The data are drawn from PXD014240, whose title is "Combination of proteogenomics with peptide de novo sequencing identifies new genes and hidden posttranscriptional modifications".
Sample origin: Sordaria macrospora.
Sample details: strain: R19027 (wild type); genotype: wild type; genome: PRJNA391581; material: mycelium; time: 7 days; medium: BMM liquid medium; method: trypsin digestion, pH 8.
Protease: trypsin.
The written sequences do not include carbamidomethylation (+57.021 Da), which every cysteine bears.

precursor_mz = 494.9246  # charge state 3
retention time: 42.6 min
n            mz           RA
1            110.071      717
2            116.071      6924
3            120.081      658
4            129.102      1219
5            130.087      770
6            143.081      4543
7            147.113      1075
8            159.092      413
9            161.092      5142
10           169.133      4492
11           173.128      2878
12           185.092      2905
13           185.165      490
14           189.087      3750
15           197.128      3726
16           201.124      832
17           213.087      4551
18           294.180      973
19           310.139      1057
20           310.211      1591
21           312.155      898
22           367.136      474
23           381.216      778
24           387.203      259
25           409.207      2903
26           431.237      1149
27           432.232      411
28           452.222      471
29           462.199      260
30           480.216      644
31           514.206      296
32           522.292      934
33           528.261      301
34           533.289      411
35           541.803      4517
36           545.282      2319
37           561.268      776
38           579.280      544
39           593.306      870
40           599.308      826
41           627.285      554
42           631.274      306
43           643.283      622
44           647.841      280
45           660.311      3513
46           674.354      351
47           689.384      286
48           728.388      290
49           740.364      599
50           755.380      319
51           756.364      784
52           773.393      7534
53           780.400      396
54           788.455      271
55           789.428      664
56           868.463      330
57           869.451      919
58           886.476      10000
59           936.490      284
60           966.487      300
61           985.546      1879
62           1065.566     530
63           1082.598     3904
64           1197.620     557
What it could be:
* STPDPVILDNHFK, probability 0.99
Mods: none; Formula: C67H103N17O21; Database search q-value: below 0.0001; Protein: Kinetochore protein NDC80 (SMACR_06324, A0A8S9A006); Position in protein: 362-374; Organism: Sordaria macrospora; Neutral mass: 1481.752 Da
Fragment ions:
imm. H 110.07
imm. F 120.08
y1-H2O+ 129.10
y1-NH3+ 130.09
y1+ 147.11
a2+ 161.09
internal PV-CO 169.13
internal PD-CO 185.09
b2+ 189.09
internal PV 197.13
internal PD 213.09
y2+ 294.18
internal PDP 310.14
internal PVI 310.21
internal DPV 312.16
internal DNH 367.14
y6++ 387.20
internal PDPV 409.21
y3+ 431.24
y11+++ 432.23
internal LDNH 480.22
internal DNHF 514.21
internal PDPVI 522.29
y4-NH3+ 528.26
y9-NH3++ 533.29
y9++ 541.80
y4+ 545.28
b6-H2O+ 579.28
y5-NH3+ 643.28
y11++ 647.84
y5+ 660.31
y6-H2O+ 755.38
y6-NH3+ 756.36
y6+ 773.39
y7-H2O+ 868.46
y7-NH3+ 869.45
y7+ 886.48
y8+ 985.55
y9-NH3+ 1065.57
y9+ 1082.60
y10+ 1197.62